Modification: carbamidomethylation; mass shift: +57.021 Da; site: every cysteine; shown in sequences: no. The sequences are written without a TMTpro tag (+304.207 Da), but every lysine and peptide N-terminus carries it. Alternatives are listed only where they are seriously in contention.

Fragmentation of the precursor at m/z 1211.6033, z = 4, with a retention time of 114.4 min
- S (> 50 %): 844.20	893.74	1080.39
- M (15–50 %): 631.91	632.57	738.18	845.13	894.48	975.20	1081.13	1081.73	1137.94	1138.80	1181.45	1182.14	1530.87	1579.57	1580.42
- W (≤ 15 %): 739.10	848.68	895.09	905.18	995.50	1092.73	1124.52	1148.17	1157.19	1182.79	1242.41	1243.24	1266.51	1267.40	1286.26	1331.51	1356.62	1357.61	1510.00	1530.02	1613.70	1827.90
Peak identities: 844.20 y12++ | 893.74 y13++ | 1080.39 y16++ | 1137.94 y17++ | 738.18 y10++ | 1181.45 y18++ | 632.57 y5 | 1579.57 b25++ | 631.91 y8++ | 975.20 y14++ | 1530.02 b24++ | 1356.62 b9 | 1124.52 b7 | 1242.41 b19++ | 1266.51 y20++ | 1357.61 b9 M+1 | 1092.73 b16++ | 995.50 b6
Peptide matches: {"EMDSDIETMQQTIEDLEVASDPLYVPDPDPTKFPVNR": "90%"}
Molecular formula: C199[13C]14H334N46[15N]4O73S2
Theoretical neutral mass: 4842.3753 Da
Explained intensity: 62%
Backbone bonds with an ion: 14 of 36
Protein: DCC-interacting protein 13-alpha (APPL1, Q9UKG1)
Species: Homo sapiens
Neutral mass: 4842.384 Da

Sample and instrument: The biological material was derived from Homo sapiens. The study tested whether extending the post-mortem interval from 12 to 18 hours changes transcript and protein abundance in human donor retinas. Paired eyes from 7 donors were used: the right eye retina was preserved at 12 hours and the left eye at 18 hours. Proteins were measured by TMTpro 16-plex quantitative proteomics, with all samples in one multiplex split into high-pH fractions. Sample details: material: retina (macular punch inferior to fovea); mixed in multiplex: post-mortem interval 12 h and 18 h, 7 donors; fraction: high pH fraction 22% acetonitrile. Protein cleavage by trypsin. Which instrument and fragmentation? Orbitrap Eclipse and CID. MS2 resolution: low (0.5 m/z tolerance).